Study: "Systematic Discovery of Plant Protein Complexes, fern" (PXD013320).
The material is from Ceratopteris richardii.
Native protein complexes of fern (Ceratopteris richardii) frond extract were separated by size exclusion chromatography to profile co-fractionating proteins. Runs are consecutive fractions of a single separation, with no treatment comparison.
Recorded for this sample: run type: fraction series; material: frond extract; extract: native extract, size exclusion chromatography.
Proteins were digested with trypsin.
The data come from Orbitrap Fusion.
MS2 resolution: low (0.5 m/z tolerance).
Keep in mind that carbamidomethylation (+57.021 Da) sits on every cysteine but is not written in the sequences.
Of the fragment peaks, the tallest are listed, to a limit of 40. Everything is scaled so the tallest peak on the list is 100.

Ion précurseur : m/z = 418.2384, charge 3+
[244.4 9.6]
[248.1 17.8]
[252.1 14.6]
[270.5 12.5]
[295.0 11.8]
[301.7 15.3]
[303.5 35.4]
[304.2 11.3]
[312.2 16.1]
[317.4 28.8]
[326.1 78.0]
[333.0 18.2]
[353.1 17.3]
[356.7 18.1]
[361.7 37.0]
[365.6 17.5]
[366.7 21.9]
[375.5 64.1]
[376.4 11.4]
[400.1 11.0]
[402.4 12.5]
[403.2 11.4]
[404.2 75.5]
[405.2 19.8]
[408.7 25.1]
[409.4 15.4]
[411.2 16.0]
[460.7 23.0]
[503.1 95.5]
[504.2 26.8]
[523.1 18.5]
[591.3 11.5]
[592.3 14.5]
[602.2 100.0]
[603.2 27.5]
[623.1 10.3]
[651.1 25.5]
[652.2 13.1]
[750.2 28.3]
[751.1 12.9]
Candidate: ASHQVQVVAVSK
Conf.: 0.99
Calculated monoisotopic mass: 1251.6935 Da; Matched intensity: 65%; Backbone bonds with an ion: 6 of 11; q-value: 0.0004; Species: Ceratopteris richardii
Annotation: 252.1 [y5++], 301.7 [y6++], 326.1 [b6++], 333.0 [y3], 365.6 [y7++ or y10+++], 375.5 [b7++], 404.2 [y4], 405.2 [y4 isotope], 460.7 [b9++], 503.1 [y5], 504.2 [y5 isotope], 523.1 [b5], 591.3 [y11++], 602.2 [y6], 603.2 [y6 isotope], 651.1 [b6], 652.2 [b6 isotope], 750.2 [b7], 751.1 [b7 isotope]